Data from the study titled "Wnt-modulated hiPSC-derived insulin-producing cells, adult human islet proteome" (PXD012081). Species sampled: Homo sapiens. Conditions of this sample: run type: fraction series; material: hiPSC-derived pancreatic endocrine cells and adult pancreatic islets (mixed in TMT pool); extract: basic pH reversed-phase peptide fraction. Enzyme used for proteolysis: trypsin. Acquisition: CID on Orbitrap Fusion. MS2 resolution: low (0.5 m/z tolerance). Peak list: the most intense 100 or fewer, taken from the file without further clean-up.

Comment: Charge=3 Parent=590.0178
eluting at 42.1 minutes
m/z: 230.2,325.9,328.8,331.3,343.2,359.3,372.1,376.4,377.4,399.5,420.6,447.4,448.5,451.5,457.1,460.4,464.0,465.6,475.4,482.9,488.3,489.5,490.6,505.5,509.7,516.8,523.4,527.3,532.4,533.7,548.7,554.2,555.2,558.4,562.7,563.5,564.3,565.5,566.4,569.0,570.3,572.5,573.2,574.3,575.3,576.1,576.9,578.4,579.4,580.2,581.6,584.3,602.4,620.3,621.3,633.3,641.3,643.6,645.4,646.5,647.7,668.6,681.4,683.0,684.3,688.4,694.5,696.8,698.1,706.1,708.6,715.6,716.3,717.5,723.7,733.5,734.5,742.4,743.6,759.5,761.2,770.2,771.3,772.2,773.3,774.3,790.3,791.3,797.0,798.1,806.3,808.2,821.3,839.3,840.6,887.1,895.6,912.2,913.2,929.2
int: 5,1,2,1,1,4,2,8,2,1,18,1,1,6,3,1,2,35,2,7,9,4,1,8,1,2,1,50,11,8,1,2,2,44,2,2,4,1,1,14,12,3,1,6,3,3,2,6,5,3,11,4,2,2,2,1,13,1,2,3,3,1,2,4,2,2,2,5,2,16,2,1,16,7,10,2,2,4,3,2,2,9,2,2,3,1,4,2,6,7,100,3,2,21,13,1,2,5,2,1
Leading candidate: (tmt)-EEVEGRPPIGVK(tmt)
Match confidence: very strong, 99%
Monoisotopic mass: 1767.0296 Da | Precursor mass error: +1.1 ppm | Explained intensity: 29% | Cleavages seen: 9 of 11 | Source protein: AP-1 complex subunit mu-2 (AP1M2, Q9Y6Q5) | Protein positions: 368-379 | Protein's organism: Homo sapiens | Residues the ladder does not order: E1-E2, V3-E4
Assignments:
- 376.4: y1
- 377.4: y1+i
- 420.6: y6(2+)
- 465.6: b6(2+)
- 475.4: y2
- 488.3: b2
- 527.3: y8(2+)
- 532.4: y3
- 641.3: y10(2+)
- 645.4: y4
- 716.3: b4
- 717.5: b4+i
- 742.4: y5
- 743.6: y5+i
- 773.3: b5
- 774.3: b5+i